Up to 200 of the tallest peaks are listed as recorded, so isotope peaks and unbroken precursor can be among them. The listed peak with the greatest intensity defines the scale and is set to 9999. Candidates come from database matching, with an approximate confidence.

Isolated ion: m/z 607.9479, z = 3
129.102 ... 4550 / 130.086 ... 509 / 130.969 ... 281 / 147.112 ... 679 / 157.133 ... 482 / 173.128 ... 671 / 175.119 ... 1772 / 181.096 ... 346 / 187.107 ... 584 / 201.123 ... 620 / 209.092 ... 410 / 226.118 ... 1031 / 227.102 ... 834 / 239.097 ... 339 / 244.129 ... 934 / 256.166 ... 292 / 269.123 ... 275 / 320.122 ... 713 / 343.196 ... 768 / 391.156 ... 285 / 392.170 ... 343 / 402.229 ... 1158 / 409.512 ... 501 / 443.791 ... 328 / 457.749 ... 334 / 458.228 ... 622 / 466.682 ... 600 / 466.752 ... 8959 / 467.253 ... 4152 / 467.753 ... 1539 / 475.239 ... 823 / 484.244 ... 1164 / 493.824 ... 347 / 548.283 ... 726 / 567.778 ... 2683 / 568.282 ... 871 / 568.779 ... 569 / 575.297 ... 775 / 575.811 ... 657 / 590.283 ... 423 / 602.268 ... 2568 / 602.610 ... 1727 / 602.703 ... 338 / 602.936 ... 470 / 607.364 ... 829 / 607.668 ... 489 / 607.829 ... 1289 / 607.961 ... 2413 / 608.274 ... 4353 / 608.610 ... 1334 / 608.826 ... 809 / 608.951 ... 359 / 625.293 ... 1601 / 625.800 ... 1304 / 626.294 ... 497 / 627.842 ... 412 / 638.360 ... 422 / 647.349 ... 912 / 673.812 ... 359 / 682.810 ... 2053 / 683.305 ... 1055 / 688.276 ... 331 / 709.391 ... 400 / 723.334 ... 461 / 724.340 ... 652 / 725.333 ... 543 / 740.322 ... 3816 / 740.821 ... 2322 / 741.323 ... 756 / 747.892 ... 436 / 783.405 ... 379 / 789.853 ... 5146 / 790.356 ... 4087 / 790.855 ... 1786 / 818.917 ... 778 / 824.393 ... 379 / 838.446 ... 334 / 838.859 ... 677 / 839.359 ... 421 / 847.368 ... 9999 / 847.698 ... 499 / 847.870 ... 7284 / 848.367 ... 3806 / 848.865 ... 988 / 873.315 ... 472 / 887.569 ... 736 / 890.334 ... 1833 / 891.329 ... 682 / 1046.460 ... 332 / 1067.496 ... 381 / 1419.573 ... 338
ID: KDVDDDSDERVLMER (prob. 99%)
Modifications: none
Monoisotopic mass: 1820.8211 Da
Intensity explained: 66%
Backbone bonds with an ion: 11 of 14
Protein match: ATP-binding cassette sub-family F member 1 (Abcf1, Q6P542)
Observed mass: 1820.822 Da
What each peak is: 175.119 (y1), 226.118 (b2-H2O), 227.102 (b2-NH3), 244.129 (b2), 343.196 (b3), 402.229 (y6^2+), 457.749 (y7-H2O^2+), 458.228 (b4), 466.752 (y7^2+), 467.253 (y7^2+ 13C), 467.753 (y7^2+ 13C2), 548.283 (y4), 567.778 (y9^2+), 568.282 (y9^2+ 13C), 568.779 (y9^2+ 13C2), 602.268 (precursor-NH3^3+), 625.293 (y10^2+), 625.800 (y10^2+ 13C), 647.349 (y5), 682.810 (y11^2+), 688.276 (b6), 740.322 (y12^2+), 740.821 (y12^2+ 13C), 741.323 (y12^2+ 13C2), 789.853 (y13^2+), 790.356 (y13^2+ 13C), 790.855 (y13^2+ 13C2), 838.859 (y14-NH3^2+), 839.359 (y14-NH3^2+ 13C), 847.368 (y14^2+), 847.870 (y14^2+ 13C), 848.367 (y14^2+ 13C2), 848.865 (y14^2+ 13C3), 873.315 (b8-NH3), 890.334 (b8)

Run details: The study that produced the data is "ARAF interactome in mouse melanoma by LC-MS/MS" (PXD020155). Biological source: Mus musculus. Sample details: strain: NRAS-mutated mouse melanoma cells; material: cultured melanoma cells; medium: HAM F-12 with 10% fetal bovine serum; extract: anti-ARAF immunoprecipitation, on-bead tryptic digest. The protein sample was treated with trypsin for digestion. Instrument used: Q Exactive HF-X. Fragmentation used: HCD.